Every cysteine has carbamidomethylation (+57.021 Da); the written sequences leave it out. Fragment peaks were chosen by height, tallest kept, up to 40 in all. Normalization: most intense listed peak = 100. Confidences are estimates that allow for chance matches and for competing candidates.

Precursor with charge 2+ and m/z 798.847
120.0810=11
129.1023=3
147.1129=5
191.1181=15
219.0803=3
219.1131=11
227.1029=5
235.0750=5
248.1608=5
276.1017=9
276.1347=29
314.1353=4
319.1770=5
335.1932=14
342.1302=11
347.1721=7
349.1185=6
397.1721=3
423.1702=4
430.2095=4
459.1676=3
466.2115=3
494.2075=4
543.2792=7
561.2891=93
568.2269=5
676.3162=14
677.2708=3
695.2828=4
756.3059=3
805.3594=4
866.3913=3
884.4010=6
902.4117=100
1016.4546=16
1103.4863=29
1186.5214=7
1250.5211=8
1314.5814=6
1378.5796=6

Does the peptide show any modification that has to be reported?
Yes, report oxidation on M5.

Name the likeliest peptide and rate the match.
AFGAM(ox)SNPEDPESTK
P(correct): 0.99

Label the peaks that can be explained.
- immonium F, 120.0810
- y1-H2O, 129.1023
- y1, 147.1129
- a2, 191.1181
- int. AM(ox), 219.0803
- b2, 219.1131
- int. PE, 227.1029
- int. M(ox)S, 235.0750
- y2, 248.1608
- int. GAM(ox), 276.1017
- b3, 276.1347
- int. PES, 314.1353
- a4, 319.1770
- y3, 335.1932
- int. PED, 342.1302
- b4, 347.1721
- int. M(ox)SN, 349.1185
- int. FGAM(ox), 423.1702
- b5-CH4SO, 430.2095
- a5, 466.2115
- b5, 494.2075
- y5-H2O, 543.2792
- y5, 561.2891
- int. PEDPE, 568.2269
- y6, 676.3162
- b7-H2O, 677.2708
- b7, 695.2828
- y7, 805.3594
- y8-H2O, 884.4010
- y8, 902.4117
- y9, 1016.4546
- y10, 1103.4863
- y11-CH4SO, 1186.5214
- y11, 1250.5211
- y13-CH4SO, 1314.5814
- y13, 1378.5796

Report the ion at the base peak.
Ion y8 is the peak at m/z 902.4117: the last 8 residues (PEDPESTK), charge 1+.

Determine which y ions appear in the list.
y1, y2, y3, y5, y6, y7, y8, y9, y10, y11 and y13.

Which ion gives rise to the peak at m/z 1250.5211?
The peak at m/z 1250.5211 belongs to y11, i.e. the last 11 residues (MSNPEDPESTK), charge 1+.

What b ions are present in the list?
b2, b3, b4, b5 and b7.